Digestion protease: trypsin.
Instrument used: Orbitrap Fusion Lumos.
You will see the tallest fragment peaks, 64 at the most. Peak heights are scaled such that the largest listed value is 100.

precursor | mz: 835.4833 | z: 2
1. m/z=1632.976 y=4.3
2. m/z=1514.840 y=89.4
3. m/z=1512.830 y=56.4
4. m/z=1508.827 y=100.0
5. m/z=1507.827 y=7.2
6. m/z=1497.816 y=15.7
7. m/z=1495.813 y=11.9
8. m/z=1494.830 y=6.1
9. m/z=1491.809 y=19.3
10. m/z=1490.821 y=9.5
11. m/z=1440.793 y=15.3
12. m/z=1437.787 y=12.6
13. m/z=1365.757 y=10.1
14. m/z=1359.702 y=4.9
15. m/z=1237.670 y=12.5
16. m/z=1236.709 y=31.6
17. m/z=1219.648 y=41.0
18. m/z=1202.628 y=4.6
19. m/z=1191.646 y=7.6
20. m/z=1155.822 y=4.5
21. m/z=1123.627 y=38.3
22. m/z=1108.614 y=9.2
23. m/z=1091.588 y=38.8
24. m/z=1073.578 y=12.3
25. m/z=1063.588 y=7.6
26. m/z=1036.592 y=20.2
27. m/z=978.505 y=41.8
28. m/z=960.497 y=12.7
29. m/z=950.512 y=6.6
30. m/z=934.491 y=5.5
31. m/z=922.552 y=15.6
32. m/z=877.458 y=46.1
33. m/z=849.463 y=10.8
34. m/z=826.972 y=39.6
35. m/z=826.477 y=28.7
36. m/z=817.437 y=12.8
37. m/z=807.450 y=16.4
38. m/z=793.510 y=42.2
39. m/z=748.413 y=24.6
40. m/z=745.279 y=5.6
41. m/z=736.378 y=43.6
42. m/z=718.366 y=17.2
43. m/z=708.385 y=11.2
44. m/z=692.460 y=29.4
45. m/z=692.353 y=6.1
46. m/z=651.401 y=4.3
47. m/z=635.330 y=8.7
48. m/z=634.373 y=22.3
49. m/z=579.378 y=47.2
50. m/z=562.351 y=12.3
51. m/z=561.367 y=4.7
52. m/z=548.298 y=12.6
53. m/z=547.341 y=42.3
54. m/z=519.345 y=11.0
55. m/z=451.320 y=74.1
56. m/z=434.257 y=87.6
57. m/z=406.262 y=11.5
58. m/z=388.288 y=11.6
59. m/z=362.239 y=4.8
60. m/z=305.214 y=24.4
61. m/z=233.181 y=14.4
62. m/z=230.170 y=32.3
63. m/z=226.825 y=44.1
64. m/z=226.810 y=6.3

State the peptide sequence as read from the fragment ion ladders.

The precursor, m/z 835.4833 with charge state 2+, has neutral mass 1668.952 Da.

y-ion series, C-terminus onward, starting at 19.018 (water plus a proton):
y1 451.320: +432.302 = K(+304.21)
y2 579.378: +128.058 = Q
y3 692.460: +113.082 = L/I
y4 793.510: +101.050 = T
y5 922.552: +129.042 = E
y6 1036.592: +114.040 = N
y7 1123.627: +87.035 = S
y8 1236.709: +113.082 = L/I
End of the y ladder to MH+: 433.25 = E with the terminal +304.21

b ladder, read from the N-terminal end, beginning with a proton (1.007):
b1 434.257: +433.250 = E with the terminal +304.21
b2 547.341: +113.084 = L/I
b3 634.373: +87.032 = S
b4 748.413: +114.040 = N
b5 877.458: +129.045 = E
b6 978.505: +101.047 = T
b7 1091.588: +113.083 = L/I
b8 1219.648: +128.060 = Q
How far from the last b ion to MH+ minus water? 432.30 = K(+304.21)

The peptide [TMTpro]-EISNETLQK[TMTpro] is the match, with a theoretical mass of 1668.954 Da. The mass differences alone cannot distinguish L from I.

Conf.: 0.99
Peaks accounted for:
305.214 → intact tag
406.262 → a(1)
434.257 → b(1)
451.320 → y(1)
519.345 → a(2)
547.341 → b(2)
561.367 → y(2)-H2O
562.351 → y(2)-NH3
579.378 → y(2)
634.373 → b(3)
692.460 → y(3)
748.413 → b(4)
793.510 → y(4)
826.477 → precursor-H2O++
826.972 → precursor-NH3++
849.463 → a(5)
877.458 → b(5)
922.552 → y(5)
950.512 → a(6)
960.497 → b(6)-H2O
978.505 → b(6)
1036.592 → y(6)
1063.588 → a(7)
1073.578 → b(7)-H2O
1091.588 → b(7)
1123.627 → y(7)
1191.646 → a(8)
1202.628 → b(8)-NH3
1219.648 → b(8)
1236.709 → y(8)